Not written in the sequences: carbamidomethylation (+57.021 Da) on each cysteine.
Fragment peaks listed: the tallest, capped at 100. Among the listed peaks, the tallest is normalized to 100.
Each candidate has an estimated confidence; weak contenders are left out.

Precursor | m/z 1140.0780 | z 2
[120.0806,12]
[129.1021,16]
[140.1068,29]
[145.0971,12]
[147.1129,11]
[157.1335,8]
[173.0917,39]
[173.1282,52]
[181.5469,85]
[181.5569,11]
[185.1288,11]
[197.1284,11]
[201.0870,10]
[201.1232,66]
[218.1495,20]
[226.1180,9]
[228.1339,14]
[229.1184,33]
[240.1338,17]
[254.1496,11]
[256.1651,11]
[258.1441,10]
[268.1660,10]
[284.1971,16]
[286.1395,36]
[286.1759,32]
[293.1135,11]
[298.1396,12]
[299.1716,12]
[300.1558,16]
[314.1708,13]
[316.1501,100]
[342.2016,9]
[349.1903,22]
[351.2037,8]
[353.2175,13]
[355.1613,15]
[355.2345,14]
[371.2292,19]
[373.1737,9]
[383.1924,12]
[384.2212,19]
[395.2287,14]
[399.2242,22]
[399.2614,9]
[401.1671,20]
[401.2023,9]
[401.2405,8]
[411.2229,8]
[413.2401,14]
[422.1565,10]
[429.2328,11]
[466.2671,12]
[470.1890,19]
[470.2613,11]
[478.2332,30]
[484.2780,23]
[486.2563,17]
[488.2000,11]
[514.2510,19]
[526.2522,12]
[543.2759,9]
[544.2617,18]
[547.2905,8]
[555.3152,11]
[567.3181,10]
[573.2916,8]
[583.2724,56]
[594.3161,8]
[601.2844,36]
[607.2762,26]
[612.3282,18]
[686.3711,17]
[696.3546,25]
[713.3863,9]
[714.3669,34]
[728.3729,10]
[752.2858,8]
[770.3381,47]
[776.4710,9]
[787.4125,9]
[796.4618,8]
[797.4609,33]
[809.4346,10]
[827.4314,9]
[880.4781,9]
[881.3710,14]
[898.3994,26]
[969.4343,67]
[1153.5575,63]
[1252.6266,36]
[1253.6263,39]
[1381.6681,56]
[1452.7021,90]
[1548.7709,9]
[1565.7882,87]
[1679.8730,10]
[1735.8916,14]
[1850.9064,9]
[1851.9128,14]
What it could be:
  SLDLDGIIAEVK(prop)AQYEEMAK [probable]
Mods: propionylation on K12; Formula: C100H163N23O35S; Precursor error: +0.5 ppm; Backbone bonds with an ion: 18 of 19; Source protein: Keratin, type II cytoskeletal 7 (KRT7, P08729); Taxon: Homo sapiens
Peak identities: 129.1021 -> y(1)-18, 147.1129 -> y(1), 157.1335 -> internal IA-28, 173.0917 -> internal AE-28, 173.1282 -> a(2), 185.1288 -> internal IA, 201.0870 -> internal AE, 201.1232 -> b(2), 218.1495 -> y(2), 229.1184 -> internal LD, 256.1651 -> internal K(prop)A, 284.1971 -> internal VK(prop), 286.1395 -> internal LDG, 293.1135 -> internal YE, 298.1396 -> b(3)-18, 300.1558 -> internal AEV, 314.1708 -> internal IAE, 316.1501 -> b(3), 342.2016 -> internal LDL, 349.1903 -> y(3), 355.2345 -> internal VK(prop)A, 384.2212 -> internal K(prop)AQ, 395.2287 -> internal EVK(prop)-18, 399.2242 -> internal LDGI, 401.1671 -> internal DLDG, 401.2405 -> a(4), 411.2229 -> b(4)-18, 413.2401 -> internal EVK(prop), 422.1565 -> internal YEE, 429.2328 -> b(4), 478.2332 -> y(4), 484.2780 -> internal AEVK(prop), 526.2522 -> b(5)-18, 544.2617 -> b(5), 547.2905 -> internal K(prop)AQY, 573.2916 -> a(6), 583.2724 -> b(6)-18, 601.2844 -> b(6), 607.2762 -> y(5), 686.3711 -> a(7), 696.3546 -> b(7)-18, 714.3669 -> b(7), 770.3381 -> y(6), 809.4346 -> b(8)-18, 880.4781 -> b(9)-18, 881.3710 -> y(7)-17, 898.3994 -> y(7), 969.4343 -> y(8), 1153.5575 -> y(9), 1252.6266 -> y(10), 1253.6263 -> y(10) isotope, 1381.6681 -> y(11), 1452.7021 -> y(12), 1548.7709 -> y(13)-17, 1565.7882 -> y(13), 1735.8916 -> y(15), 1850.9064 -> y(16), 1851.9128 -> y(16) isotope

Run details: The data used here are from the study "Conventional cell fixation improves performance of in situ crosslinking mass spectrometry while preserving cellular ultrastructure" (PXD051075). The study's record names Escherichia coli and Homo sapiens. Live, formaldehyde-fixed or fixed+permeabilized A549 cells labeled with 1 mM NHS ester for 30 min, Tris-quenched, formaldehyde reversed by boiling, SP3 cleanup, trypsin digest, C18 ZipTip; nanoLC C18 50 cm, Orbitrap Eclipse DDA stepped HCD. The sample: strain: A549; material: cells; treatment: no fixation; dose: 1 mM labeling reagent; time: 30 min labeling; medium: Ham's F-12K with 10% FBS. Digest: trypsin. Peptides were fragmented with HCD and the spectra were recorded on Orbitrap Eclipse.